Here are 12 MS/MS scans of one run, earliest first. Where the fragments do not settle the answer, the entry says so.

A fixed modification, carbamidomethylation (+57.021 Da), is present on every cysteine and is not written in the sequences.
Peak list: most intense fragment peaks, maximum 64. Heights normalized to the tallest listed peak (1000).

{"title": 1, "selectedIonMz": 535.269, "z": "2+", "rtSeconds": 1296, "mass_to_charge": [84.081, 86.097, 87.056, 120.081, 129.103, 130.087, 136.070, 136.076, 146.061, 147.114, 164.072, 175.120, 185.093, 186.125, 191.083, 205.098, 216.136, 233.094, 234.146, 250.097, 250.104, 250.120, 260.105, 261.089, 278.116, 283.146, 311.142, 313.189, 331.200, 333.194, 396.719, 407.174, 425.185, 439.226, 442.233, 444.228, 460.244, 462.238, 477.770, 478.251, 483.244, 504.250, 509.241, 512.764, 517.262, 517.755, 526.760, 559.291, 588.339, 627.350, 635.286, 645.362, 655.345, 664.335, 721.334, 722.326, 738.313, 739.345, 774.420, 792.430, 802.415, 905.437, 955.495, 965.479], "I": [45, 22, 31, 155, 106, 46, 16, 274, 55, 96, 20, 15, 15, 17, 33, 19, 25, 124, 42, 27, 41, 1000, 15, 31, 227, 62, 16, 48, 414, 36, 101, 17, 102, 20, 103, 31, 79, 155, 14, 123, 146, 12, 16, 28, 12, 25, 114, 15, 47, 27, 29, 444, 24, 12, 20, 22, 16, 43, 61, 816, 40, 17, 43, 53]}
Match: NYFGKEPSK
Confidence: 0.99
Modifications: none
Theoretical neutral mass: 1068.5240 Da
Annotated peaks:
84.08: imm(K-NH3)
87.06: a1
120.08: imm(F)
129.10: y1-H2O
130.09: y1-NH3
136.08: imm(Y)
147.11: y1
185.09: internal PS
186.13: internal GK
205.10: internal FG
216.14: y2-H2O
234.15: y2
250.12: a2
260.11: b2-H2O
261.09: b2-NH3
278.12: b2
283.15: internal YF-CO
311.14: internal YF
313.19: y3-H2O
331.20: y3
333.19: internal FGK
396.72: y7++
407.17: b3-H2O
425.19: b3
442.23: y4-H2O
460.24: y4
462.24: internal FGKE
478.25: y8++
526.76: prec-NH3++
588.34: y5
627.35: y6-H2O
645.36: y6
721.33: b6-H2O
722.33: b6-NH3
739.35: b6
774.42: y7-H2O
792.43: y7
955.50: y8

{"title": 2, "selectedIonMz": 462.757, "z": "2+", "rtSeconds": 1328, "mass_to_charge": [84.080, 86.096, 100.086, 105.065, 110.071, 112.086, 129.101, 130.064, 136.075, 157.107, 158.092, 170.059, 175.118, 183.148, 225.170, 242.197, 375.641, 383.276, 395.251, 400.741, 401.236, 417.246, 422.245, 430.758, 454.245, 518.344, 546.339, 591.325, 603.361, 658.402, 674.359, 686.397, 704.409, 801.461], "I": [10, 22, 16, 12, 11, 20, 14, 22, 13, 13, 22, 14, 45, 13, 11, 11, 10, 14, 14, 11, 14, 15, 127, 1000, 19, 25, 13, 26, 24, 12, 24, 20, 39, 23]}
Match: RILYGM(ox)R
Confidence: 0.90
Modifications: oxidation on M6
Theoretical neutral mass: 923.5011 Da
Annotated peaks:
86.10: imm(L/I)
112.09: imm(R-NH3)
136.08: imm(Y)
157.11: y1-H2O
158.09: y1-NH3
175.12: y1
242.20: a2
383.28: b3
430.76: prec-CH4SO++
454.25: prec-NH3++
518.34: a4
546.34: b4
591.33: y5-CH4SO
603.36: b5
686.40: b6-CH4SO
704.41: y6-CH4SO

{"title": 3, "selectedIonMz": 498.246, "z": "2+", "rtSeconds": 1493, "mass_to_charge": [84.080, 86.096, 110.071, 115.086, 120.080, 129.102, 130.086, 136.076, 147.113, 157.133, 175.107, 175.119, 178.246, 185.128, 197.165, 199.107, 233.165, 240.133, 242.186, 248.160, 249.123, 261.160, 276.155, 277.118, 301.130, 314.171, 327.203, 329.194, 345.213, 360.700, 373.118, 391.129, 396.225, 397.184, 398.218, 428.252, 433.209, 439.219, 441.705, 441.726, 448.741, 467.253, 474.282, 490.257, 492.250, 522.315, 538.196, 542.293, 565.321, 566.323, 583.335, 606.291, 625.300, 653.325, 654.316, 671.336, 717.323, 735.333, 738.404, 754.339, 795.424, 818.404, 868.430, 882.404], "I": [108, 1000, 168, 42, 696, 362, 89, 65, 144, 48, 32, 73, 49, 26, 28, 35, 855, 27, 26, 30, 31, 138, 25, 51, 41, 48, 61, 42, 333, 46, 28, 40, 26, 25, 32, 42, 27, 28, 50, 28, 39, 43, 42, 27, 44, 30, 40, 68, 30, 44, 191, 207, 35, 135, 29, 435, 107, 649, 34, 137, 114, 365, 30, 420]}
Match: LFENM(ox)PTK
Confidence: 0.99
Modifications: oxidation on M5
Theoretical neutral mass: 994.4794 Da
Annotated peaks:
84.08: imm(K-NH3)
86.10: imm(L/I)
120.08: imm(F)
129.10: y1-H2O
130.09: y1-NH3
147.11: y1
199.11: internal PT
233.17: a2
248.16: y2
249.12: internal FE-CO
261.16: b2
277.12: internal FE
327.20: y3-H2O
345.21: y3
373.12: internal ENM(ox)-H2O
391.13: internal ENM(ox)
428.25: y4-CH4SO
441.71: y7++
492.25: y4
538.20: internal FENM(ox)
542.29: y5-CH4SO
606.29: y5
671.34: y6-CH4SO
717.32: y6-H2O
735.33: y6
818.40: y7-CH4SO
882.40: y7

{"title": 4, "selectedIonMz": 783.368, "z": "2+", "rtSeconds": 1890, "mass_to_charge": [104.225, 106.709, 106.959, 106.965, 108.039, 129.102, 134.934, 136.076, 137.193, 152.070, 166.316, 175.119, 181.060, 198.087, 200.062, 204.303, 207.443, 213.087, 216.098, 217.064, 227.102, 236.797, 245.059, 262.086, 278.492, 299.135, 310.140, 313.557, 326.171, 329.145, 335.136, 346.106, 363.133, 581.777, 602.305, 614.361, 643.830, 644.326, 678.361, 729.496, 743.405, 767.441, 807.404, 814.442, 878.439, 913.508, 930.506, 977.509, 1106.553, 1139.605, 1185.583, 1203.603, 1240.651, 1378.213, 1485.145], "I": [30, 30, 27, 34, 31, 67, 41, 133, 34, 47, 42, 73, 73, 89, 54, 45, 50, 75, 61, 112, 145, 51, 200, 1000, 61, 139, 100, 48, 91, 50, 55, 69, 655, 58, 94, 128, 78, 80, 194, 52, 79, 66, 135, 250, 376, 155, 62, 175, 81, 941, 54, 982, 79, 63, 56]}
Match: M(ox)NTPEVAEGSM(ox)VLR
Confidence: 0.99
Modifications: oxidation on M1 and oxidation on M11
Theoretical neutral mass: 1564.7225 Da
Annotated peaks:
175.12: y1
198.09: b2-CH4SO
216.10: internal NT
227.10: internal PE
245.06: b2-NH3
262.09: b2
299.14: b3-CH4SO
326.17: internal PEV
335.14: a3
346.11: b3-NH3
363.13: b3
602.31: y11++
614.36: y6-CH4SO
643.83: y12-H2O++
644.33: y12-H2O++ M+1
678.36: y6
743.41: y7-CH4SO
807.40: y7
814.44: y8-CH4SO
878.44: y8
913.51: y9-CH4SO
977.51: y9
1106.55: y10
1139.61: y11-CH4SO
1185.58: y11-H2O
1203.60: y11
1240.65: y12-CH4SO

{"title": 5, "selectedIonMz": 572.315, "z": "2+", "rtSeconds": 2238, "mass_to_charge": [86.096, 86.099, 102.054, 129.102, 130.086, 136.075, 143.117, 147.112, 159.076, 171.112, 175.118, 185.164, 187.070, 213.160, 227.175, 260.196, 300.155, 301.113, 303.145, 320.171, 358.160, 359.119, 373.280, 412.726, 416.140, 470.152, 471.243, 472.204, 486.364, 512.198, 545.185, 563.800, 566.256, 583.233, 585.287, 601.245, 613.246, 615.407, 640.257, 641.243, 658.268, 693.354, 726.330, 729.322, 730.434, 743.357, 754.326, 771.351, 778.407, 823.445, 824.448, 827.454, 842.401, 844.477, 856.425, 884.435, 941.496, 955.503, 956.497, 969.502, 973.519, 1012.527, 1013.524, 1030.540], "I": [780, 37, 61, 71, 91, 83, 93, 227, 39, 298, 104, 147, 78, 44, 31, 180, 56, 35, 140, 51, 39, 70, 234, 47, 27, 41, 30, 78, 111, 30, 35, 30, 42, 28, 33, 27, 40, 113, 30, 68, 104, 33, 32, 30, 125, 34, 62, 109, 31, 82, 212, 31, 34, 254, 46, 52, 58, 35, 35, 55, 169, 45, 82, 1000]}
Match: IGENDEILLK
Confidence: 0.99
Modifications: none
Theoretical neutral mass: 1142.6183 Da
Annotated peaks:
86.10: imm(L/I)
102.05: imm(E)
129.10: y1-H2O
130.09: y1-NH3
143.12: a2
147.11: y1
159.08: internal GE-CO
171.11: b2
187.07: internal GE
227.18: internal IL
260.20: y2
300.16: b3
301.11: internal GEN
358.16: internal DEI
359.12: internal END
373.28: y3
416.14: internal GEND
471.24: internal DEIL
472.20: internal NDEI
486.36: y4
512.20: b5-NH3
563.80: prec-NH3++
615.41: y5
640.26: b6-H2O
641.24: b6-NH3
658.27: b6
730.43: y6
743.36: a7
754.33: b7-NH3
771.35: b7
827.45: y7-NH3
844.48: y7
884.44: b8
955.50: y8-H2O
956.50: y8-NH3
973.52: y8
1012.53: y9-H2O
1030.54: y9

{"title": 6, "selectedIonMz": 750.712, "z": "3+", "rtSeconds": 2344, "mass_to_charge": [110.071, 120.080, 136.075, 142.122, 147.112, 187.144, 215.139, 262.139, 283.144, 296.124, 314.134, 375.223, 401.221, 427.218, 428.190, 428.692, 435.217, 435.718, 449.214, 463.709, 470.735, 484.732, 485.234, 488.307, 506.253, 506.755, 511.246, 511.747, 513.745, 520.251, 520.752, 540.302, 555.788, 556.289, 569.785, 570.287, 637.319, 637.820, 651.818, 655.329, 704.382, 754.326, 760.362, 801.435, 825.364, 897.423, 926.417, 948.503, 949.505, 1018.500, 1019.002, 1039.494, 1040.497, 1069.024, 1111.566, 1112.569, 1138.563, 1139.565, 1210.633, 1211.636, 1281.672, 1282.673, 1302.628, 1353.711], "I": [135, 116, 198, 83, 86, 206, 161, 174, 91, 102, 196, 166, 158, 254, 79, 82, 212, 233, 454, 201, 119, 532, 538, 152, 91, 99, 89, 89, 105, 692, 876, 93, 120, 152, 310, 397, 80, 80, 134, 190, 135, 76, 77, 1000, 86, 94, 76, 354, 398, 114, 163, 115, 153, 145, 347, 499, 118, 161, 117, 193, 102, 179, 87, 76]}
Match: ITGSHTYHAAVYFPSELLDK selected as M+1
Confidence: 0.90
Modifications: none
Theoretical neutral mass: 2248.1164 Da
Annotated peaks:
110.07: imm(H)
120.08: imm(F)
136.08: imm(Y)
147.11: y1
187.14: a2
215.14: b2
262.14: y2
296.12: internal PSE-H2O
314.13: internal PSE
375.22: y3
401.22: y7++
427.22: internal PSEL
449.21: b8++
484.73: b9++
485.23: b9++ M+1
488.31: y4
511.25: b10-H2O++
511.75: b10-H2O++ M+1
520.25: b10++
520.75: b10++ M+1
540.30: internal PSELL
556.29: y9++
569.79: b11++
570.29: b11++ M+1
655.33: internal PSELLD
704.38: y6
760.36: b7
801.44: y7
897.42: b8
948.50: y8
949.51: y8 M+1
1039.49: b10
1040.50: b10 M+1
1111.57: y9
1112.57: y9 M+1
1138.56: b11
1139.57: b11 M+1
1210.63: y10
1211.64: y10 M+1
1281.67: y11
1282.67: y11 M+1

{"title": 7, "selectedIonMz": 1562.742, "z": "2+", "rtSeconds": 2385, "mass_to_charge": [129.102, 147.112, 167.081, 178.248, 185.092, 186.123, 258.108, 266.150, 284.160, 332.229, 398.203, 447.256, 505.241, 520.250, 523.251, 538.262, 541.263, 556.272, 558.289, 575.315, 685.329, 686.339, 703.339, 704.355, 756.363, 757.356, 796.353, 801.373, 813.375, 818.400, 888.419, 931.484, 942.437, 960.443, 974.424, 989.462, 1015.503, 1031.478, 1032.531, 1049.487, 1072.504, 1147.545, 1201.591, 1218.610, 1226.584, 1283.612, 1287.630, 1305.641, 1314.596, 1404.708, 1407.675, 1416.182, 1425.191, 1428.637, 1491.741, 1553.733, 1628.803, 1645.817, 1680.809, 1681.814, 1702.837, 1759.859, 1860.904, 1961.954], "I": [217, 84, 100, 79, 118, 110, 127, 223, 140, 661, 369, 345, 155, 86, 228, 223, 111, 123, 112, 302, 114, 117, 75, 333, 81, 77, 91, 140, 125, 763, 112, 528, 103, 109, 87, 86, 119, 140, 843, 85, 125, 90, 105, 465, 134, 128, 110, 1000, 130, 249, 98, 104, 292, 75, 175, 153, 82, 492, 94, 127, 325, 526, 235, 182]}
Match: SSTPSVNGTFANATGGPGSVSWTLNEQDSKK
Confidence: 0.60
Annotated peaks:
129.10: y1-H2O
147.11: y1
258.11: b3-H2O
541.26: b6-H2O
813.38: b9-H2O
960.44: b10-H2O
1031.48: b11-H2O
1049.49: b11
1147.55: y22++
1226.58: y24++
1283.61: y25++
1416.18: y28-H2O++
1425.19: y28++
1553.73: prec-H2O++
1961.95: y19

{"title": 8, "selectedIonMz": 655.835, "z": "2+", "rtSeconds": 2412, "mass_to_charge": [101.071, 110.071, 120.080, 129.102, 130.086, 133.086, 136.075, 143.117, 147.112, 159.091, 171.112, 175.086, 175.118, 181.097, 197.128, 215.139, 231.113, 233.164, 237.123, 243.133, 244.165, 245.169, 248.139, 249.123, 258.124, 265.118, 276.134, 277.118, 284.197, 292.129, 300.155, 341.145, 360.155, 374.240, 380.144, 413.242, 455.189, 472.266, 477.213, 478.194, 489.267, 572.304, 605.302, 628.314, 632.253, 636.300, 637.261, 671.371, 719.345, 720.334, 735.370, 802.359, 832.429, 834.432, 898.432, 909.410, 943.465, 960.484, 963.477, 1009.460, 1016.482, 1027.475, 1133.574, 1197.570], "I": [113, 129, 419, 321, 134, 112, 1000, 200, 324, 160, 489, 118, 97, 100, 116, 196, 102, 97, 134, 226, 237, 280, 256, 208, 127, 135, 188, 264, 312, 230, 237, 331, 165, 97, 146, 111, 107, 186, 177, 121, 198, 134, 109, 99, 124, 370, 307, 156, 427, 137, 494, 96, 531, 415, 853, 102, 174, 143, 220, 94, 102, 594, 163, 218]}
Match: LGLEYVM(ox)DNIK
Confidence: 0.50
Also possible: IGLEYVM(ox)DNIK (confidence 0.50)
The sequence fits with Ile and with Leu.
Annotated peaks (best match):
129.10: y1-H2O
130.09: y1-NH3
136.08: imm(Y)
143.12: a2
147.11: y1
171.11: b2
284.20: b3
300.16: internal GLE
374.24: y3
413.24: b4
489.27: y4
572.30: y5-CH4SO
636.30: y5
671.37: y6-CH4SO
735.37: y6
834.43: y7-CH4SO
898.43: y7
963.48: y8-CH4SO
1009.46: y8-H2O
1027.48: y8
1197.57: y10

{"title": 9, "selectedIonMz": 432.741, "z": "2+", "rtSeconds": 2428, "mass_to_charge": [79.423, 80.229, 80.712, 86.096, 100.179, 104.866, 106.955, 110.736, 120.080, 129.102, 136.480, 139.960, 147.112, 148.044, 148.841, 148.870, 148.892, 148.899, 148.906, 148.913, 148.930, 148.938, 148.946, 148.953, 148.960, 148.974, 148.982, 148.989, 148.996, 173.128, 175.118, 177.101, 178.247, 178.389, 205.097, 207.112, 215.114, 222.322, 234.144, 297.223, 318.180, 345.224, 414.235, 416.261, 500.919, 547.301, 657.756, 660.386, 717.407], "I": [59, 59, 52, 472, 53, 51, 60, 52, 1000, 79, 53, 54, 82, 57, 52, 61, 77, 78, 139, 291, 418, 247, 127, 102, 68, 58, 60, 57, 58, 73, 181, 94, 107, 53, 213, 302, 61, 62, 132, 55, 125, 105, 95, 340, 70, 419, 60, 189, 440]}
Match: FGLMAGLR
Confidence: 0.99
Modifications: none
Theoretical neutral mass: 863.4687 Da
Annotated peaks:
86.10: imm(L/I)
120.08: imm(F)
175.12: y1
177.10: a2
205.10: b2
318.18: b3
345.22: y3
416.26: y4
547.30: y5
660.39: y6
717.41: y7

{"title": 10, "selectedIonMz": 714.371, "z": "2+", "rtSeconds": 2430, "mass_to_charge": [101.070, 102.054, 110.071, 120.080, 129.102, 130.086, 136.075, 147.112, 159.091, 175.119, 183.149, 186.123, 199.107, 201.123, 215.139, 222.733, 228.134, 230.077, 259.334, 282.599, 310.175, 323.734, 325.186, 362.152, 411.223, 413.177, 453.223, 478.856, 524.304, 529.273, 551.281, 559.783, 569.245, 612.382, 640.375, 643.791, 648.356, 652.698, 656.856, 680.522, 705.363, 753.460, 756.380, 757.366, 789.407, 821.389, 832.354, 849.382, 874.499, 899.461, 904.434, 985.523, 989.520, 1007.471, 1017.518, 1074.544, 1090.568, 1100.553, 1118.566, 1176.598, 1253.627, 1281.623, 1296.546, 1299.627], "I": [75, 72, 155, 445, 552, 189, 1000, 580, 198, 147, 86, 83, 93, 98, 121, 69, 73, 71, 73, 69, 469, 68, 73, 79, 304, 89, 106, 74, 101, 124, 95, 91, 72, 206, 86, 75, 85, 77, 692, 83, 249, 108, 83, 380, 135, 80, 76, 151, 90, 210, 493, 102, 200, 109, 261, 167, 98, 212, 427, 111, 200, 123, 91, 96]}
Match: DGTRVPMFLTYK
Confidence: 0.99
Modifications: none
Theoretical neutral mass: 1426.7279 Da
Annotated peaks:
120.08: imm(F)
129.10: y1-H2O
130.09: y1-NH3
136.08: imm(Y)
147.11: y1
215.14: internal LT
310.18: y2
411.22: y3
413.18: b4-NH3
524.30: y4
529.27: b5
551.28: b10-NH3++
559.78: b10++
656.86: y11++
705.36: prec-H2O++
757.37: b7
899.46: y7
904.43: b8
989.52: a9
1017.52: b9
1090.57: a10
1100.55: b10-H2O
1118.57: b10
1253.63: a11
1281.62: b11

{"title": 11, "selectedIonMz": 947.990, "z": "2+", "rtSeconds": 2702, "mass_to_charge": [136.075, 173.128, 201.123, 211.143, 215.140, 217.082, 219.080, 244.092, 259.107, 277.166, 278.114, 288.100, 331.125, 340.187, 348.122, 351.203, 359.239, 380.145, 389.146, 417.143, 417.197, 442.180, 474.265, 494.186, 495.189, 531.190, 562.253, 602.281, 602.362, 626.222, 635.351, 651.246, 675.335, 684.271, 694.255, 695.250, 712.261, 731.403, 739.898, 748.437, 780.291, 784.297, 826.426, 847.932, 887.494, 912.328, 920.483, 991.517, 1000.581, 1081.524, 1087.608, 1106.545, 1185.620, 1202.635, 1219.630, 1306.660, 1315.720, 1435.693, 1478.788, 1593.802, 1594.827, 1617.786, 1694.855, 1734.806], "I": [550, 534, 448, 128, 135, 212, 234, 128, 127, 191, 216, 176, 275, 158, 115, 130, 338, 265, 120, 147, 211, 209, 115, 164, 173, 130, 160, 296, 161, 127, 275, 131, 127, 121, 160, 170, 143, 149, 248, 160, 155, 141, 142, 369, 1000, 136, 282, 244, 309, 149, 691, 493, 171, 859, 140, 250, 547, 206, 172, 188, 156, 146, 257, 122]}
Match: TVTDYLDSLGVEKDAIR
Confidence: 0.99
Modifications: none
Theoretical neutral mass: 1893.9684 Da
Annotated peaks:
136.08: imm(Y)
173.13: a2
201.12: b2
217.08: internal TD
359.24: y3
380.15: internal TDY
417.20: b4
474.27: y4
562.25: b5-H2O
602.36: y5
675.34: b6-H2O
731.40: y6
739.90: y13++
847.93: y15++
887.49: y8
1000.58: y9
1087.61: y10
1202.64: y11
1315.72: y12
1478.79: y13
1593.80: y14
1694.86: y15
Likely interfering peptide: EIAM(ox)ESIDAGDIGAGVGFK/2 at m/z 948.45, with y3 351.20, y7 635.35, y8 748.44, y10 920.48, y11 991.52, y12 1106.55, y13 1219.63, y14 1306.66

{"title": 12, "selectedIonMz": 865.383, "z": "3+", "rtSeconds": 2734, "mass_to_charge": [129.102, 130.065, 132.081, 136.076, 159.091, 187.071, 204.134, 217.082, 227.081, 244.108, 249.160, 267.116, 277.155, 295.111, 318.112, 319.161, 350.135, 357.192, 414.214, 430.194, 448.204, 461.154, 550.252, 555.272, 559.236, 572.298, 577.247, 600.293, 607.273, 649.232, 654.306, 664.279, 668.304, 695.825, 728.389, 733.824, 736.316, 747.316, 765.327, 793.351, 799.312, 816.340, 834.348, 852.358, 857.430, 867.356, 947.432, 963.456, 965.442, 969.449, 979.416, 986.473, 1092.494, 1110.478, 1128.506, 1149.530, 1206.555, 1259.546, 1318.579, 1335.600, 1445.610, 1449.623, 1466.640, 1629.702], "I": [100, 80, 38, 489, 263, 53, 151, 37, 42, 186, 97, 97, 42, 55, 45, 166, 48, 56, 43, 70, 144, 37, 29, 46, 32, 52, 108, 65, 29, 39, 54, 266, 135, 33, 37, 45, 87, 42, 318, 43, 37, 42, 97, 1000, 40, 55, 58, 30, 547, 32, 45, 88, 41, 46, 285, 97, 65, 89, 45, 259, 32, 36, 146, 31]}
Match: WGLGWKEEYGEMYLSTSEEDGK
Confidence: 0.99
Modifications: none
Theoretical neutral mass: 2593.1319 Da
Annotated peaks:
129.10: y1-H2O
136.08: imm(Y)
159.09: imm(W)
187.07: internal GE
204.13: y2
217.08: internal SE
244.11: b2
249.16: internal YL-CO
267.12: internal MY-CO
277.16: internal YL
295.11: internal MY
318.11: internal GEM
319.16: y3
350.14: internal EYG
357.19: b3
414.21: b4
430.19: y4-H2O
448.20: y4
461.15: internal SEED
550.25: internal KEEY
559.24: y5-H2O
572.30: a5
577.25: y5
600.29: b5
664.28: y6
668.30: b11++
728.39: b6
733.82: b12++
747.32: y7-H2O
765.33: y7
834.35: y8-H2O
852.36: y8
857.43: b7
947.43: y9-H2O
965.44: y9
969.45: b8-NH3
986.47: b8
1128.51: y10
1149.53: b9
1206.56: b10
1259.55: y11
1318.58: b11-NH3
1335.60: b11
1445.61: y13
1449.62: b12-NH3
1466.64: b12
1629.70: b13

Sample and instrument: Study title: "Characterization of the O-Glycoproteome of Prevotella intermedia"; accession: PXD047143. Sample species: Prevotella intermedia ATCC 25611 = DSM 20706. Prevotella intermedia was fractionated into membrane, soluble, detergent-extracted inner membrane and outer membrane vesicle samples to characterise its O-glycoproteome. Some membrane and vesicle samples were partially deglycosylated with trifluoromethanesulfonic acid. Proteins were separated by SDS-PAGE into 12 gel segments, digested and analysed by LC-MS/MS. Sample conditions: strain: ATCC 25611. For digestion, trypsin was used. Instrument for these spectra: Orbitrap Fusion Lumos.